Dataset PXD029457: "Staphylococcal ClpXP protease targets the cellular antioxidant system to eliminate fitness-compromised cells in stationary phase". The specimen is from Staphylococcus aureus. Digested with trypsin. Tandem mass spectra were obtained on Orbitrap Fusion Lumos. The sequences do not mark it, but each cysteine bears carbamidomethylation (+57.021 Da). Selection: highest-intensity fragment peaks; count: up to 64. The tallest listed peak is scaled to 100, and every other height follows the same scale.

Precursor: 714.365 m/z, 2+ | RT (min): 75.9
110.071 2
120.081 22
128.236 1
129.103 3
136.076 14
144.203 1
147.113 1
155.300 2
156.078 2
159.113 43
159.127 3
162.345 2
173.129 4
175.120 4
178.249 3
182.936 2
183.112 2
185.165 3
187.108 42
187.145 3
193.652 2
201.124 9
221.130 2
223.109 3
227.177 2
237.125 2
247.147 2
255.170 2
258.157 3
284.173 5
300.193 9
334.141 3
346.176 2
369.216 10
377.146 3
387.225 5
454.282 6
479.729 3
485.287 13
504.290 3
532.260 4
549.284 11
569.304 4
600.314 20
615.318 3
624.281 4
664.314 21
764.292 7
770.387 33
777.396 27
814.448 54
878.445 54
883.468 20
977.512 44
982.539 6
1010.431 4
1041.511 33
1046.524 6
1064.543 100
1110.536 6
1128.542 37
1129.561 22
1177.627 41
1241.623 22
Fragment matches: y1 at 175.120, y4 at 549.284, y5 at 664.314, y6 at 777.396, y7 at 878.445, y8 at 1041.511, y9 at 1128.542, y10 at 1241.623, b2 at 187.108, b3 at 300.193, b4 at 387.225, y2-CH4SO at 258.157, y4-CH4SO at 485.287, y4-NH3 at 532.260, y5-CH4SO at 600.314, y7-CH4SO at 814.448, y8-CH4SO at 977.512, y9-CH4SO at 1064.543, y9-H2O at 1110.536, y10-CH4SO at 1177.627, b4-H2O at 369.216, a2 at 159.113, LS-CO internal at 173.129, LS-H2O internal at 183.112, LS internal at 201.124, Imm-Y at 136.076
Match: SVLSYTLDNIM(+15.99)R (99%)
Molecular formula: C61H102N16O21S; Monoisotopic mass: 1426.7126 Da; Share of listed intensity explained: 76%; Backbone bonds with an ion: 8 of 11; Taxon: Staphylococcus aureus; Measured neutral mass: 1426.715 Da